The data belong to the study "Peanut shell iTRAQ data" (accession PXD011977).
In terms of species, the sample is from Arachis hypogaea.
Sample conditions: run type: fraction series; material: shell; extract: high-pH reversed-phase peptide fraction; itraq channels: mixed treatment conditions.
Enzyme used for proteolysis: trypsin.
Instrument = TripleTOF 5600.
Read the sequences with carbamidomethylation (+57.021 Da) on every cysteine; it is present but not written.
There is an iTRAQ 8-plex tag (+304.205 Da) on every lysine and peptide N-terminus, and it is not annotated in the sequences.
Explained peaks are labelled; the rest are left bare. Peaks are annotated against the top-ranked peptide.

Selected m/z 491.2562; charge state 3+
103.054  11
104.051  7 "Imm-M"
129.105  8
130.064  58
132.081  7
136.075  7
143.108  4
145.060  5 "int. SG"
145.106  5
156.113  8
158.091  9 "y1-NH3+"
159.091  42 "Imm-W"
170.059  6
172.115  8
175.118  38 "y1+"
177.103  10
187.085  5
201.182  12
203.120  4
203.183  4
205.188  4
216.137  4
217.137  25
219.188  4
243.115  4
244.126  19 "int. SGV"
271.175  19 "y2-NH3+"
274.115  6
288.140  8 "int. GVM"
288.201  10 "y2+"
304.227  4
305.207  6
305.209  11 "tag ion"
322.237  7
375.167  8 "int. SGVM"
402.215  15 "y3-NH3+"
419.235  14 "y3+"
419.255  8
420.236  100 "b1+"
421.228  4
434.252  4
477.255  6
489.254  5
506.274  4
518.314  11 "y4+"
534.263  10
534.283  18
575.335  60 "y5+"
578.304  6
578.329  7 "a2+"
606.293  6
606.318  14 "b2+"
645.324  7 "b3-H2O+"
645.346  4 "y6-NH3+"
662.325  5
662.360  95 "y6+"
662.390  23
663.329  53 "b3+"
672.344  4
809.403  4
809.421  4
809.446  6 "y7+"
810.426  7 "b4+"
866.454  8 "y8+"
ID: DWGFSGVMLR, probability 99%
Theoretical neutral mass: 1470.7596 Da | Precursor error: -8.7 ppm | Bonds covered: 9 of 9 | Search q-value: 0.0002 | Protein match: NADH dehydrogenase [ubiquinone] iron-sulfur protein 2 (nad7, A0A8F2YV05) | Protein's organism: Arachis hypogaea | Order not fixed by the main ion series: none